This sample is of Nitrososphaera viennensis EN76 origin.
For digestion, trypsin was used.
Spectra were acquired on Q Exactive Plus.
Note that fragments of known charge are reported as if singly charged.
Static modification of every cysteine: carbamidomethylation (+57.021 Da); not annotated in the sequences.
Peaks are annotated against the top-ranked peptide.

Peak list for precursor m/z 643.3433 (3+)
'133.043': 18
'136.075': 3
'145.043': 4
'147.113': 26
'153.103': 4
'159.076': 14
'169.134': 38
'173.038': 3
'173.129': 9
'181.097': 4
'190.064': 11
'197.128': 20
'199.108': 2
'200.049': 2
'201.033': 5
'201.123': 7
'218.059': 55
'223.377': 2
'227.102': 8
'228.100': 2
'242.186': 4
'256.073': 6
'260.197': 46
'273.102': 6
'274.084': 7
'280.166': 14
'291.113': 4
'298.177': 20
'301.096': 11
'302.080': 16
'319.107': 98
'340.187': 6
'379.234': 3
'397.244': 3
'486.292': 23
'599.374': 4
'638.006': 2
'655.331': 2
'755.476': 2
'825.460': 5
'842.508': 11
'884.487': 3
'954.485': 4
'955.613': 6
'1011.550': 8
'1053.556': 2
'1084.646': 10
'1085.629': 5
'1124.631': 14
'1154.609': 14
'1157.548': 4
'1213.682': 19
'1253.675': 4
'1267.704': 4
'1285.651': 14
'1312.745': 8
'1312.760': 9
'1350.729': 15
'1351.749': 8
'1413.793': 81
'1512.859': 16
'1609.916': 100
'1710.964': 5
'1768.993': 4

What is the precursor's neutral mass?
Multiplying (m/z − 1.00728) by 3 gives a neutral mass of 1927.008 Da.

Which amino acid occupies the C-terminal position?
Lysine (K).

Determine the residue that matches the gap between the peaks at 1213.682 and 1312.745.
The distance between the peaks is 99.063, which fits the residue mass of valine (V), 99.068.

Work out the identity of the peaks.
133.043 a1, 147.113 y1, 159.076 internal-GT, 169.134 internal-PV-28, 173.129 internal-VT-28, 181.097 internal-TP-18, 190.064 a2, 197.128 internal-PV, 199.108 internal-TP, 200.049 b2-18, 201.123 internal-VT, 218.059 b2, 227.102 internal-PE, 242.186 y2-18, 260.197 y2, 280.166 internal-TPV-18, 291.113 a3, 298.177 internal-TPV, 301.096 b3-18, 319.107 b3, 340.187 internal-LPE, 397.244 internal-PVTV, 486.292 y4, 599.374 y5, 655.331 internal-PVTVEE, 755.476 y6, 842.508 y7, 1084.646 y9, 1213.682 y10, 1312.745 y11, 1413.793 y12, 1512.859 y13, 1609.916 y14, 1710.964 y15

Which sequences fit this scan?
#1 CGTPVTVEELSRLPEIK, probability 0.99

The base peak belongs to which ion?
The annotation at m/z 1609.916 is y14, which stands for the last 14 residues (PVTVEELSRLPEIK), charge 1+.

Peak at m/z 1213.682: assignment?
The peak at m/z 1213.682 is y10: the last 10 residues (EELSRLPEIK), charge 1+.